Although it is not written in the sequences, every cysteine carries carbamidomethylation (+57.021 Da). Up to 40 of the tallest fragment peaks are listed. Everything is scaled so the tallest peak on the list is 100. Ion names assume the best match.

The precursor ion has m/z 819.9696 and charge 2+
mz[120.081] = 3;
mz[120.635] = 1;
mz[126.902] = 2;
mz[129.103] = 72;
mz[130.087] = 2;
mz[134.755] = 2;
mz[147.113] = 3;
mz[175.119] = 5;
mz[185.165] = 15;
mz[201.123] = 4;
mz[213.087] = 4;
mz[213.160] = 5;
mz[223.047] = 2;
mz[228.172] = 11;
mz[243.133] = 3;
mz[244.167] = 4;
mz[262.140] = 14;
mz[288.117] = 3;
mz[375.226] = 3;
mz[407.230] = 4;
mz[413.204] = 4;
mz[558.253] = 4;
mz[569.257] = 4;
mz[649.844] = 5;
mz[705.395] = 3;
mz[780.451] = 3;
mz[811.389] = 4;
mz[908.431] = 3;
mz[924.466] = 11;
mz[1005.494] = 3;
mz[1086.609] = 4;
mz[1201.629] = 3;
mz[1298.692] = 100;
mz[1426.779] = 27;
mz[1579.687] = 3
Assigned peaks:
- y1, 147.11
- y2, 262.14
- y3, 375.23
- y9, 1086.61
- y10, 1201.63
- y11, 1298.69
- y11^2+, 649.84
- y12, 1426.78
- b2, 213.16
- y1-18, 129.10
- y1-17, 130.09
- a2, 185.17
- int PD, 213.09
- int VK, 228.17
- int IE, 243.13
- int PDIEN, 569.26
Proposed sequence: IVKPDIENIELIDK (0.99)
Modified residues: none | Formula: C74H127N17O24 | Monoisotopic mass: 1637.9240 Da | Intensity explained: 80% | Neutral mass: 1637.925 Da | Order not shown by the fragments: I1-V2, I6-L11

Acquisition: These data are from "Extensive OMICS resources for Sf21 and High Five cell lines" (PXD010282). The study's record names Spodoptera frugiperda and Trichoplusia ni. Digestion: trypsin. Peaks come from MaxQuant's processed lists, in which most multiply charged fragments are given as 1+.